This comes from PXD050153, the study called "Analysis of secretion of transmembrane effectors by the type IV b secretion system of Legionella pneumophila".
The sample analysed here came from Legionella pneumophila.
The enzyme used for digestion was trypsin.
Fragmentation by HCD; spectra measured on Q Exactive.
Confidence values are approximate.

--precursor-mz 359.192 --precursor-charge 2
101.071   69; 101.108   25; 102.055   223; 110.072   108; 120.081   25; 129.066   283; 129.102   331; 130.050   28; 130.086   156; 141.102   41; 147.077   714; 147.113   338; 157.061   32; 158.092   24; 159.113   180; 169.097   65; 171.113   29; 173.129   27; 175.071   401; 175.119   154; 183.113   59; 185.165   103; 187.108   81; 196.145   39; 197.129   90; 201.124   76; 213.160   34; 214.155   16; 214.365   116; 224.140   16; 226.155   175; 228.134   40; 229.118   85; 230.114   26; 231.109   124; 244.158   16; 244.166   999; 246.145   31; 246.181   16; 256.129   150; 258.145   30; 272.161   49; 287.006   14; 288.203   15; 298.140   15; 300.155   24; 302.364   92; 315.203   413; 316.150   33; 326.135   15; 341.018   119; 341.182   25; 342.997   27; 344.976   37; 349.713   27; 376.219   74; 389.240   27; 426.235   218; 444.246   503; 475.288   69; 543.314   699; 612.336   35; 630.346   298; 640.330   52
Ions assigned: y1 +K 147.113 | y2 +P 244.166 | y3 +A 315.203 | y4 +E 444.246 | y5 +V 543.314 | y5(2+) 272.161 | y6 +S 630.346 | b2 +SS 175.071 | y1-H2O 129.102 | y1-NH3 130.086 | y2-H2O 226.155 | y4-H2O 426.235 | y6-H2O 612.336 | b2-H2O 157.061 | b3-H2O 256.129 | a2 147.077 | a3 246.145 | int AP-CO 141.102 | int SV-CO 159.113 | int AP 169.097 | int SV 187.108 | int VE-CO 201.124 | int VE 229.118 | int EAP 298.140 | int VEA 300.155 | int SVE 316.150 | imm K 101.108 | imm E 102.055
Leading candidate: SSVEAPK [99%]
PTMs: none
Share of listed intensity explained: 76%
Taxon: Legionella pneumophila
Termini: one end was not made by the enzyme
Order not fixed by the main ion series: none